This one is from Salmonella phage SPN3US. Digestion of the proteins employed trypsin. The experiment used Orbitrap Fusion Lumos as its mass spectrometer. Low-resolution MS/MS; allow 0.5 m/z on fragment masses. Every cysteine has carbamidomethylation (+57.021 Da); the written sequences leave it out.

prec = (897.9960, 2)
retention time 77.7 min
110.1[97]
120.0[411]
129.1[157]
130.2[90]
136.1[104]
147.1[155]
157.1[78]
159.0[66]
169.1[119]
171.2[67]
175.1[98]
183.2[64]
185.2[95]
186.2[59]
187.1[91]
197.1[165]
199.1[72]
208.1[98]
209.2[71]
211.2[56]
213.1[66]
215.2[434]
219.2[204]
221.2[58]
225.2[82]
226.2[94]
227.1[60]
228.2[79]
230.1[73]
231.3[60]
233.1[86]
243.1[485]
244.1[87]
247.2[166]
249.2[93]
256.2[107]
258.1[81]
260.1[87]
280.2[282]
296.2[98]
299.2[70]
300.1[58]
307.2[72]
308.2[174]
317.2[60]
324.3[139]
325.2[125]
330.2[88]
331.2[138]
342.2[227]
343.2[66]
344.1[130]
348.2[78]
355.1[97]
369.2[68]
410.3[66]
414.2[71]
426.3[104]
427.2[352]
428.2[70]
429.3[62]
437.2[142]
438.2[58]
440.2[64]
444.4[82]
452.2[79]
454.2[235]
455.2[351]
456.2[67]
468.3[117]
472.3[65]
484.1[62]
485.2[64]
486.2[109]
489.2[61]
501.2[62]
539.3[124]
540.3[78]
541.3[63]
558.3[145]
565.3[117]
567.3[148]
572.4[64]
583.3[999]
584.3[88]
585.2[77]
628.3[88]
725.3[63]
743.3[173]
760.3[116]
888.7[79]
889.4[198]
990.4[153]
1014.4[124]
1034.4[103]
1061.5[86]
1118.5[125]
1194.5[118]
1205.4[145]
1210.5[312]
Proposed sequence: QPVFIPVSALCPPLEK [near certain]
PTMs: only the fixed ones; Calculated monoisotopic mass: 1793.9750 Da; Error: +1.4 ppm; Explained intensity: 34%; Order not fixed by the main ion series: Q1-P2, V3-F4, P6-V7, S8-L10, P13-E15
Matched peaks: {"120.0": "imm F", "129.1": "y1-H2O", "147.1": "y1", "208.1": "b2-H2O", "226.2": "b2", "258.1": "y2-H2O", "307.2": "b3-H2O", "308.2": "b3-NH3", "454.2": "b4-H2O", "455.2": "b4-NH3", "456.2": "b4-NH3 13C", "472.3": "b4", "486.2": "y4", "565.3": "y5-H2O", "567.3": "b5-H2O", "583.3": "y5", "584.3": "y5 13C", "725.3": "y6-H2O", "743.3": "y6", "1014.4": "y9", "1034.4": "b10-H2O", "1194.5": "b11-H2O", "1210.5": "y11"}